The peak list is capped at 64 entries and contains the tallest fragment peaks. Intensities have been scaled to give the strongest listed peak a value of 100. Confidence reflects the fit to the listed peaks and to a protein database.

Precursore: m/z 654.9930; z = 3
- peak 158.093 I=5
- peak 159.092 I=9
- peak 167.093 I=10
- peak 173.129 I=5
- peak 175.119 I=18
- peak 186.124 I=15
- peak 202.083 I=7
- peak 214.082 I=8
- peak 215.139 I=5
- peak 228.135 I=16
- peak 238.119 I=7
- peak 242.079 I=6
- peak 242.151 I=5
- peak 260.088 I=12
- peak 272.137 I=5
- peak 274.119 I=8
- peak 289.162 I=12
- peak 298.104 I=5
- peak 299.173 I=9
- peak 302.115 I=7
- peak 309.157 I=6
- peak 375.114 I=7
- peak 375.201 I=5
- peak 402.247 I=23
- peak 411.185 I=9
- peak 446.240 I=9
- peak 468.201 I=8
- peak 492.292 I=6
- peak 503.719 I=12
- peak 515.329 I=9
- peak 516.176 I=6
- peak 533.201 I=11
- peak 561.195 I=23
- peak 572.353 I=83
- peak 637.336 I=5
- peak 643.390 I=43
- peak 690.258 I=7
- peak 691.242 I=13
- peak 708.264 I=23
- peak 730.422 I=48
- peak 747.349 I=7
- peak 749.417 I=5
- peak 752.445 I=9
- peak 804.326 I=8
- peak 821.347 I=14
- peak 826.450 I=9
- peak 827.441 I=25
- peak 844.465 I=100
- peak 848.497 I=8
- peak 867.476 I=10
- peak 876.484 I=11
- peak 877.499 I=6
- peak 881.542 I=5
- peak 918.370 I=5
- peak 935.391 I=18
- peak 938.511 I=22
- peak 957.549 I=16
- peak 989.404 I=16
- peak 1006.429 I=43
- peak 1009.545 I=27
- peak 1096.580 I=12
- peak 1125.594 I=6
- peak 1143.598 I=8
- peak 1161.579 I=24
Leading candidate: SD(cam)DWFLNALNSAGLLNR
Match probability: 0.45
Competing matches: (cam)-SDDWFLNALNSAGLLNR 0.20
The fragments leave the site open.
Precursor neutral mass: 1961.957 Da
Fragment annotation (best match): y(1) 175.119, y(2) 289.162, y(3) 402.247, y(4) 515.329, y(5) 572.353, y(6) 643.390, y(7) 730.422, y(8) 844.465, y(9) 957.549, b(2) 260.088, b(3) 375.114, b(4) 561.195, b(5) 708.264, b(6) 821.347, b(7) 935.391, b(8) 1006.429, y(1)-NH3 158.093, y(2)-NH3 272.137, y(8)-H2O 826.450, y(8)-NH3 827.441, y(11)-NH3 1125.594, b(2)-H2O 242.079, b(5)-H2O 690.258, b(7)-NH3 918.370, b(8)-NH3 989.404, a(4) 533.201, int NS 202.083, int LN 228.135, int AGL 242.151, int DW-CO 274.119, int LNA 299.173, int DW 302.115, int FLN 375.201, int FLNA 446.240, immonium W 159.092

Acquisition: Sample from Arabidopsis thaliana. Enzyme: trypsin.